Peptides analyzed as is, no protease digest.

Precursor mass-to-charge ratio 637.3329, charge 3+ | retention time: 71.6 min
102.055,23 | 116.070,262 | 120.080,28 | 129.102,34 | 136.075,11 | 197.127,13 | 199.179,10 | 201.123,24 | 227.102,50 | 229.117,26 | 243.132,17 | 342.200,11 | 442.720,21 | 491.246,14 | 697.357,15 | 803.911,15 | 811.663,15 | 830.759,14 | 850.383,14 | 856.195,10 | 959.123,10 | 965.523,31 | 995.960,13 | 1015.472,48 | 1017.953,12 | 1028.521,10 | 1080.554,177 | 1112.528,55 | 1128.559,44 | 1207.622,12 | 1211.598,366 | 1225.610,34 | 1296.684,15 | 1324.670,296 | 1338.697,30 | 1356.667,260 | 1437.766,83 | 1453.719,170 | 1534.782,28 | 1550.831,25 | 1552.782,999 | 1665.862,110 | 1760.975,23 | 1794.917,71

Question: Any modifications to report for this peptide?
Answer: No.

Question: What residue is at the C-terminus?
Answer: Residue: proline (P).

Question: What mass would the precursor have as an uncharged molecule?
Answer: Result 1908.977 Da; calc: (m/z − 1.00728) × 3.

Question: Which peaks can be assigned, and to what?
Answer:
102.055: imm. E
116.070: y1
136.075: imm. Y
197.127: b2
201.123: int LD-CO
227.102: y2-H2O
229.117: int LD
243.132: int LE
342.200: int ILD
965.523: b8
1080.554: b9
1211.598: b10
1296.684: a11
1324.670: b11
1437.766: b12
1534.782: b13-H2O
1552.782: b13
1665.862: b14
1794.917: b15

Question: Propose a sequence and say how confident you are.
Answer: VPHYRQALDMILDLEP
Conf.: 99%

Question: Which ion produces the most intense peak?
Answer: At m/z 1552.782: b13, corresponding to the first 13 residues (VPHYRQALDMILD), charge 1+.

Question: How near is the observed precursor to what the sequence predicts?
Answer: Compared with the calculated m/z (637.3329), the error amounts to +0.1 ppm.

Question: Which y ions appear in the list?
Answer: y1.

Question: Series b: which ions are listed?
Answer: b2, b8, b9, b10, b11, b12, b13, b14 and b15.